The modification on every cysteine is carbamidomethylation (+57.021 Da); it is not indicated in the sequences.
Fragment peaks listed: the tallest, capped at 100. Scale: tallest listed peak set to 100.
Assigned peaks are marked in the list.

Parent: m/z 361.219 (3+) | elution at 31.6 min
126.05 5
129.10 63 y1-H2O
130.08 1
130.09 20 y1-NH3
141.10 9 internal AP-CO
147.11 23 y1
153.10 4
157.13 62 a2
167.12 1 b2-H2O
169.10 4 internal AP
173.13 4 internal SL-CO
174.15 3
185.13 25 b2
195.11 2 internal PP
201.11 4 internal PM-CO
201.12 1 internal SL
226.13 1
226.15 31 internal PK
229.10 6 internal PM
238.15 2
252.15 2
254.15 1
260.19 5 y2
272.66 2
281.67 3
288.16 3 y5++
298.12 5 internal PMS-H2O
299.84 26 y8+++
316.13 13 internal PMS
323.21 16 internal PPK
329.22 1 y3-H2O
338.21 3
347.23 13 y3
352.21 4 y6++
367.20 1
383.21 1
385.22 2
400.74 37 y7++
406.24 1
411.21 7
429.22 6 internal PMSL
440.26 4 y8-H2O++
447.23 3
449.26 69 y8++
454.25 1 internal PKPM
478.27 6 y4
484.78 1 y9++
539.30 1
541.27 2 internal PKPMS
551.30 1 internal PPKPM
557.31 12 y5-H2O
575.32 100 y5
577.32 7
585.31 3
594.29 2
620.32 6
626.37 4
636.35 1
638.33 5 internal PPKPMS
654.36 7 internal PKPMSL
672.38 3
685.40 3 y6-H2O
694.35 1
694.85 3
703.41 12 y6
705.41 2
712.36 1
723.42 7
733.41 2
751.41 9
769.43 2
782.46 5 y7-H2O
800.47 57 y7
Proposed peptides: {"LAPPKPMSLK": "99%"}
Molecular formula: C50H88N12O12S
Theoretical neutral mass: 1080.6365 Da
Explained intensity: 87%
Bond coverage: 9 of 9
Measured neutral mass: 1080.635 Da
Residues the ladder does not order: none

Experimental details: Sample from Homo sapiens. Precursor fragmentation: HCD.